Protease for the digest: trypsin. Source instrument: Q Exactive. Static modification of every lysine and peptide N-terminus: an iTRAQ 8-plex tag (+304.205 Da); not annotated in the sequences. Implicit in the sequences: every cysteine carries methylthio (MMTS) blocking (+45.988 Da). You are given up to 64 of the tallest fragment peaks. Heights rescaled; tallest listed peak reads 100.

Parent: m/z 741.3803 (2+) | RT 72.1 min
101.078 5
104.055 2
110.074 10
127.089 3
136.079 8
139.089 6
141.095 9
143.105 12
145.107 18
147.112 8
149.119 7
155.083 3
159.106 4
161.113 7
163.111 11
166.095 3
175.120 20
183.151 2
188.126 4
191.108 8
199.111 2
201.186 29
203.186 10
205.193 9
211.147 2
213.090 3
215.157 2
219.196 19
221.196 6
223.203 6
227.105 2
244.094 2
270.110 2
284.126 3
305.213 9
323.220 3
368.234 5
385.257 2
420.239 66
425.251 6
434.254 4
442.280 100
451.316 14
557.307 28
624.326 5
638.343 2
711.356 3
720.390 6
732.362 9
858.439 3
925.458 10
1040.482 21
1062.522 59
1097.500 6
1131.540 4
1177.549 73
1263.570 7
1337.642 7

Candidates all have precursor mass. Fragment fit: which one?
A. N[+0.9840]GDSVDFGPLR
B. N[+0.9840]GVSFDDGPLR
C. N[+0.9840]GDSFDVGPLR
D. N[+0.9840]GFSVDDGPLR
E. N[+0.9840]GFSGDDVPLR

(D)
Matched ions (b and y): 7 for A, 9 for B, 7 for C, 12 for D and 8 for E.

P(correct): 0.99
Matched peaks: 155.08 int(GP), 175.12 y1, 183.15 int(PL-CO), 211.15 int(PL), 270.11 int(DGP), 305.21 tag ion, 368.23 y3-NH3, 385.26 y3, 420.24 b1, 425.25 y4-NH3, 442.28 y4, 557.31 y5, 624.33 b3, 711.36 b4, 732.36 prec-H2O++, 858.44 y8, 925.46 b6, 1040.48 b7, 1062.52 y10, 1097.50 b8, 1177.55 b9-NH3